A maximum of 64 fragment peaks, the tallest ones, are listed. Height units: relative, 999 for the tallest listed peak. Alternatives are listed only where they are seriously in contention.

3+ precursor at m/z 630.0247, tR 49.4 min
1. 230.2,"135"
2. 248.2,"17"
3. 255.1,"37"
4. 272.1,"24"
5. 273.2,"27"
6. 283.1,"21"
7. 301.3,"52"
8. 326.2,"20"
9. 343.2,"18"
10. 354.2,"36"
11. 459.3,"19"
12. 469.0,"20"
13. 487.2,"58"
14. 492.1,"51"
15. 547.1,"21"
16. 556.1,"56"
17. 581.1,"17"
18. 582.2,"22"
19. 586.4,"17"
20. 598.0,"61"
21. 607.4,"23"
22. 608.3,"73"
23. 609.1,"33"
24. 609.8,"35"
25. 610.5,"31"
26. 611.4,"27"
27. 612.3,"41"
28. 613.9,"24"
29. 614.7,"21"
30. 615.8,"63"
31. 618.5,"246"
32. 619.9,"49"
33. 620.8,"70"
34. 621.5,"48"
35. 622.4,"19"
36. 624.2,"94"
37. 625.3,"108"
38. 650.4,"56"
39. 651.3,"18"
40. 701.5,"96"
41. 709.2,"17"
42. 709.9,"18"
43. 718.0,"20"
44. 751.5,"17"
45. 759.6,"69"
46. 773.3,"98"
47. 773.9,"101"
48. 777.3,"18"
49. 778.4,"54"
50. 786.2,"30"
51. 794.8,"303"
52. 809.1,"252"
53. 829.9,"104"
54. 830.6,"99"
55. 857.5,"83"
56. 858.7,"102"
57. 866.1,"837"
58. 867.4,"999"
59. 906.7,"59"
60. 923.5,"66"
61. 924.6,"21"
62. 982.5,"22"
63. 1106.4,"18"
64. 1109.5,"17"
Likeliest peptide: (+229.16)-AWYQQK(+229.16)PGQAPR
Conf.: firm, 99%
Modifications: a TMT 6/10/11-plex tag on the N-terminus and a TMT 6/10/11-plex tag on K6; Molecular formula: C81[13C]8H136N22[15N]2O21; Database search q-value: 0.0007; Measured neutral mass: 1887.052 Da; Specificity: one end was not made by the enzyme
Fragment matches:
m/z 255.1: y2-NH3
m/z 272.1: y2
m/z 273.2: a1
m/z 301.3: b1
m/z 487.2: b2
m/z 492.1: y7^2
m/z 619.9: y9^2
m/z 624.2: precursor-H2O^3
m/z 625.3: y6
m/z 650.4: b3
m/z 651.3: b3 M+1
m/z 701.5: y10^2
m/z 773.9: b9^2
m/z 778.4: b4
m/z 794.8: y11^2
m/z 809.1: b10^2
m/z 857.5: b11^2
m/z 982.5: y7

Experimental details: Material from Homo sapiens was analysed. Sample details: material: bronchoalveolar lavage fluid supernatant; mixed groups: active TB pretreatment and end of treatment in one TMT set; extract: albumin and IgG depleted, C18 StageTip fractionated peptides; fraction: fraction 8. Protease for the digest: trypsin. The spectra come from Orbitrap Fusion Lumos, and fragmentation was by CID. MS2 resolution: low (0.5 m/z tolerance).